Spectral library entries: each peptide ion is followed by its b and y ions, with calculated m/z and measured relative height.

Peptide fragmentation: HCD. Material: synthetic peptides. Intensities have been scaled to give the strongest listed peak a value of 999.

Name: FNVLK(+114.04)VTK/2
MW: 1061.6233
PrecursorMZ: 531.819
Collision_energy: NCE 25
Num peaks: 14
147.1128 140 y1
248.1605 150 y2
262.1186 999 b2
347.2289 160 y3
361.1870 330 b3
401.2633 60 y6 2+
458.2847 100 y7 2+
474.2711 70 b4
589.3668 410 y4
702.4509 829 y5
716.4090 60 b5
801.5193 749 y6
815.4774 60 b6
915.5622 190 y7

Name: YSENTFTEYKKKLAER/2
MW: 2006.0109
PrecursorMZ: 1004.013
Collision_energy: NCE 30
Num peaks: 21
175.1190 599 y1
304.1616 200 y2
375.1987 500 y3
488.2827 599 y4
494.1881 200 b4
595.2358 200 b5
616.3777 699 y5
633.3643 200 y10 2+
706.8984 300 y11 2+
744.4727 799 y6
757.4223 500 y12 2+
814.4437 899 y13 2+
872.5676 599 y7
878.9650 699 y14 2+
922.4811 799 y15 2+
1035.6310 899 y8
1164.6736 599 y9
1265.7212 999 y10
1391.6478 100 b11
1412.7897 699 y11
1513.8373 200 y12

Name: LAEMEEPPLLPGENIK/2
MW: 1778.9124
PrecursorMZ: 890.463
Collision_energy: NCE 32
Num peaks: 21
147.1128 40 y1
185.1284 170 b2
314.1711 260 b3
374.2398 40 y3
445.2115 60 b4
490.7924 20 y9 2+
539.3188 250 y10 2+
560.3038 30 y5
574.2542 80 b5
657.3566 779 y6
703.2967 50 b6
770.4407 130 y7
883.5247 30 y8
980.5775 130 y9
1010.4863 30 b9
1077.6302 999 y10
1123.5704 40 b10
1206.6729 90 y11
1277.6447 30 b12
1335.7155 50 y12
1466.7560 30 y13

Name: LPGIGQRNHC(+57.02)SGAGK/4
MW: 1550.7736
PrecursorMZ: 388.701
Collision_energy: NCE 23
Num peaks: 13
147.1128 20 y1
204.1343 10 y2
211.1441 20 b2
290.1314 20 y6 2+
332.1928 20 y4
419.2249 30 y5
428.8791 10 y12 3+
447.8862 170 y13 3+
480.2371 999 y14 3+
579.2555 30 y6
586.2729 120 y11 2+
642.8149 40 y12 2+
671.3257 130 y13 2+

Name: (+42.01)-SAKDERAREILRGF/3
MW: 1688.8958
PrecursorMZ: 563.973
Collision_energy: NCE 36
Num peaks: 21
166.0863 375 y1
201.0870 97 b2
223.1077 277 y2
329.1819 69 b3
379.2088 111 y3
444.2089 832 b4
445.7640 83 y7 2+
478.7491 263 b8 2+
481.2825 305 y8 2+
492.2929 291 y4
543.2703 222 b9 2+
559.3331 444 y9 2+
573.2515 83 b5
599.8124 305 b10 2+
605.3770 416 y5
623.8544 999 y10 2+
656.3544 236 b11 2+
681.3679 305 y11 2+
729.3526 333 b6
734.4196 500 y6
745.4153 166 y12 2+

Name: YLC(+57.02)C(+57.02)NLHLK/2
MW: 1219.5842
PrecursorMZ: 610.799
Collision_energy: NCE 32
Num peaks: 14
147.1128 180 y1
260.1969 120 y2
277.1547 180 b2
397.2558 160 y3
437.1853 70 b3
472.7257 400 y7 2+
510.3398 70 y4
529.2677 190 y8 2+
624.3828 100 y5
784.4134 340 y6
944.4441 999 y7
961.4019 50 b7
1057.5281 140 y8
1074.4860 20 b8

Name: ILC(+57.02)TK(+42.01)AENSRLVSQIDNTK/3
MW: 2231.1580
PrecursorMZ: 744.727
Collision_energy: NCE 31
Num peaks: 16
147.1128 90 y1
227.1754 240 b2
248.1605 60 y2
362.2034 170 y3
387.2061 90 b3
477.2303 100 y4
590.3144 60 y5
687.8704 130 y12 2+
752.3917 220 y13 2+
787.9103 470 y14 2+
805.4050 160 y7
872.9630 400 y15 2+
904.4734 30 y8
923.4869 519 y16 2+
1003.5022 999 y17 2+
1060.0442 200 y18 2+

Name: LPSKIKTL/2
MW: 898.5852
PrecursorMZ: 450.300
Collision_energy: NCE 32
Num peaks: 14
132.1019 150 y1
211.1441 60 b2
233.1496 100 y2
345.2314 40 y6 2+
361.2445 110 y3
384.7525 180 b7 2+
393.7578 999 y7 2+
426.2711 180 b4
474.3286 60 y4
539.3552 40 b5
602.4236 90 y5
667.4501 20 b6
689.4556 270 y6
786.5084 220 y7

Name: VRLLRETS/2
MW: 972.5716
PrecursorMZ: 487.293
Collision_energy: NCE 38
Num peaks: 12
106.0499 190 y1
207.0975 150 y2
256.1768 280 b2
319.7267 380 b5 2+
369.2609 110 b3
384.2480 220 b6 2+
434.7718 210 b7 2+
437.7589 120 y7 2+
482.3449 310 b4
492.2412 160 y4
605.3253 330 y5
718.4094 999 y6

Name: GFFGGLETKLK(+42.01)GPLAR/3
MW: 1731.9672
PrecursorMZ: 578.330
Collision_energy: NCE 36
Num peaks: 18
175.1190 140 y1
205.0972 330 b2
246.1561 60 y2
352.1656 30 b3
359.2401 20 y3
456.2929 150 y4
462.8031 190 y8 2+
513.3143 999 y5
577.8482 130 y10 2+
634.3903 80 y11 2+
662.9010 190 y12 2+
683.4199 709 y6
691.4117 609 y13 2+
764.9459 270 y14 2+
796.5040 859 y7
924.5989 330 y8
1025.6466 360 y9
1154.6892 200 y10

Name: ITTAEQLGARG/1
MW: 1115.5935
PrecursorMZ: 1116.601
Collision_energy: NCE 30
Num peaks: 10
215.1390 70 b2
360.1990 160 y4
387.2238 100 b4
473.2831 220 y5
516.2664 130 b5
601.3416 999 y6
644.3250 330 b6
757.4091 240 b7
902.4690 100 y9
1041.5687 340 b10